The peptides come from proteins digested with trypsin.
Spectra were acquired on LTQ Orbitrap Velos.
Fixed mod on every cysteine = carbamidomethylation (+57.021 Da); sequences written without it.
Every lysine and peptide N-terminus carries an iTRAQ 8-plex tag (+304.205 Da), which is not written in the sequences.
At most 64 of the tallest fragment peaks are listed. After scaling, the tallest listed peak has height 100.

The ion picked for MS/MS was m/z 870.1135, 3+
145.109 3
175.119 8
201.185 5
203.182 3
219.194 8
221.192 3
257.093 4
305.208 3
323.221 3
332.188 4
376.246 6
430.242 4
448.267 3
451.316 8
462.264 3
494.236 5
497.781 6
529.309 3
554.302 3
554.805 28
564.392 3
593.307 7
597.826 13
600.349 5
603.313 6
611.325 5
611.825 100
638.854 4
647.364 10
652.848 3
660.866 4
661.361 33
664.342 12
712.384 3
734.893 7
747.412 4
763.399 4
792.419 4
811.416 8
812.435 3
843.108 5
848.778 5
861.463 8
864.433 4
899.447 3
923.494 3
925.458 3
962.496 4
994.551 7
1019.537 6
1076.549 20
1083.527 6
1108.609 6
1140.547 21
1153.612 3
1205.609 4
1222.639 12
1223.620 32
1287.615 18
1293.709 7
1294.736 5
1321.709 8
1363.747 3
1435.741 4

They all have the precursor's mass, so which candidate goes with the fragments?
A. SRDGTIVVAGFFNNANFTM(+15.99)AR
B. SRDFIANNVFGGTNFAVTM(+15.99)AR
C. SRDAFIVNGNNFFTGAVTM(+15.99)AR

(B)

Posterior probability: 99%
Identified fragments: y1 +R 175.119 | y4 +TM(+15.99)A 494.236 | y5 +V 593.307 | y6 +A 664.342 | y7 +F 811.416 | y8 +N 925.458 | y10 +GT 1083.527 | y11 +G 1140.547 | y12 +F 1287.615 | b3++ +SRD 332.188 | b5++ +FI 462.264 | b6 +A 994.551 | b6++ 497.781 | b7 +N 1108.609 | b7++ 554.805 | b8 +N 1222.639 | b8++ 611.825 | b9 +V 1321.709 | b9++ 661.361 | b10++ +F 734.893 | b11++ +G 763.399 | b14++ +GTN 899.447 | y4-CH4SO 430.242 | y5-CH4SO 529.309 | y7-CH4SO 747.412 | y9-CH4SO 962.496 | y11-CH4SO 1076.549 | y12-CH4SO 1223.620 | b4-H2O 792.419 | b8-NH3 1205.609 | b8-NH3++ 603.313 | b9-NH3++ 652.848 | a9 1293.709 | p-CH4SO+++ 848.778 | p-NH3+++ 864.433